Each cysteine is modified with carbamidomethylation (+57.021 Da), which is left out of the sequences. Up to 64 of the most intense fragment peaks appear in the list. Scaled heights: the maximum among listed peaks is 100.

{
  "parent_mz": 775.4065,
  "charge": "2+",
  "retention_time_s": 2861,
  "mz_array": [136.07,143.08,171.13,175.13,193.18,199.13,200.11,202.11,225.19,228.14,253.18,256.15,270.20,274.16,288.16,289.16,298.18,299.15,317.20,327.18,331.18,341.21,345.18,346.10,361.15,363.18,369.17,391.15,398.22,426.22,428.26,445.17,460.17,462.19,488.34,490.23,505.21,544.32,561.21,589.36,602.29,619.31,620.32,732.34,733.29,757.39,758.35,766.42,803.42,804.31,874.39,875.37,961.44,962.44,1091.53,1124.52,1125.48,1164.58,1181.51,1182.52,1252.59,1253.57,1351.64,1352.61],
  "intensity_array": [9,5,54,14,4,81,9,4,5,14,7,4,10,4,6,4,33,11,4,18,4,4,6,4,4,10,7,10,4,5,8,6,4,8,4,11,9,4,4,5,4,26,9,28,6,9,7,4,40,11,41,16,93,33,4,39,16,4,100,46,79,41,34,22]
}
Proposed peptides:
1) VVVAGYSAALNCAVR, probability 0.90
Formula: C67H112N20O20S; Calculated mass: 1548.8082 Da; Mass error: -6.3 ppm; Explained intensity: 85%; Protein match: Myosin-binding protein C, fast-type (MYBPC2, Q14324); Position in protein: 1058-1072; Species: Homo sapiens; Neutral mass: 1548.798 Da; Residues the ladder does not order: none
Matched peaks: 175.13 (y1); 274.16 (y2); 345.18 (y3); 505.21 (y4); 619.31 (y5); 732.34 (y6); 803.42 (y7); 874.39 (y8); 961.44 (y9); 1124.52 (y10); 1181.51 (y11); 1252.59 (y12); 1351.64 (y13); 199.13 (b2); 298.18 (b3); 369.17 (b4); 426.22 (b5); 589.36 (b6); 256.15 (y2-H2O); 327.18 (y3-H2O); 488.34 (y4-NH3); 602.29 (y5-NH3); 1164.58 (y11-NH3); 171.13 (a2); 270.20 (a3); 341.21 (a4); 398.22 (a5); 561.21 (a6); 766.42 (precursor-H2O^2); 136.07 (imm Y); 620.32 (y5 iso1); 733.29 (y6 iso1); 804.31 (y7 iso1); 875.37 (y8 iso1); 962.44 (y9 iso1); 1125.48 (y10 iso1); 1182.52 (y11 iso1); 1253.57 (y12 iso1); 1352.61 (y13 iso1)

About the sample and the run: This one is from Homo sapiens. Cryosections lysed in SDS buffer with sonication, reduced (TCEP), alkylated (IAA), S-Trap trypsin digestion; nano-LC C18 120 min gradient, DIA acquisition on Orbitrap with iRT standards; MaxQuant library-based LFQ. The digestion used trypsin. MS/MS on Orbitrap Fusion Lumos, fragmentation by HCD. The fragment scans are low resolution (about ±0.5 m/z).